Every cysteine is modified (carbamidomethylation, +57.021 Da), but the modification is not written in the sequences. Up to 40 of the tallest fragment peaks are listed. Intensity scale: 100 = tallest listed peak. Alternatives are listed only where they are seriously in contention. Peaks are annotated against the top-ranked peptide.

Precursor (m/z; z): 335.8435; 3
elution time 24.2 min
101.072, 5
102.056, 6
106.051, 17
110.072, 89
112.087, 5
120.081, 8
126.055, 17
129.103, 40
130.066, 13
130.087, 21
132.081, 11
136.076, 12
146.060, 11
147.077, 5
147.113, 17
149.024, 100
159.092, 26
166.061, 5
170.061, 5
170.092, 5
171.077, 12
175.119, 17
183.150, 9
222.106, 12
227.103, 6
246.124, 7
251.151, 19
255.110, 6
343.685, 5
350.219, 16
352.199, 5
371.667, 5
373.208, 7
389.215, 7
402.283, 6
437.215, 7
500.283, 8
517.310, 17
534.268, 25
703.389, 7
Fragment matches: {"y(1) +K": 147.113, "y(3) +RV": 402.283, "y(4) +D": 517.310, "y(5) +W": 703.389, "y(5)(2+)": 352.199, "y(1)-H2O": 129.103, "y(1)-NH3": 130.087, "y(4)-NH3": 500.283, "y(5)-NH3(2+)": 343.685, "b(6)-H2O(2+)": 371.667, "a(1)": 101.072, "R-NH3 immonium": 112.087, "W immonium": 159.092}
Sequence: QSSWDRVK [confident]
Elemental formula: C43H68N14O14
Theoretical neutral mass: 1004.5039 Da
Mass error: +4.7 ppm
Matched intensity: 27%
Backbone bonds with an ion: 4 of 7
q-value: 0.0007
Observed mass: 1004.509 Da
Specificity: one end was not made by the enzyme

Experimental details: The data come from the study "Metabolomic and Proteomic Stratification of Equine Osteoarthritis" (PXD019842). The sample was obtained from Equus caballus. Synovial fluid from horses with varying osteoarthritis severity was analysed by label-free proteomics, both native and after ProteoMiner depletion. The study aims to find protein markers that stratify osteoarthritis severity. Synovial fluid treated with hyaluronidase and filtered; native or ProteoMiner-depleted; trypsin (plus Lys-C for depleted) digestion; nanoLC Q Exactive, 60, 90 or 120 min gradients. The sample: material: synovial fluid; extract: ProteoMiner depleted. Proteolytic enzyme: trypsin. Measurements were performed with Q Exactive as the instrument.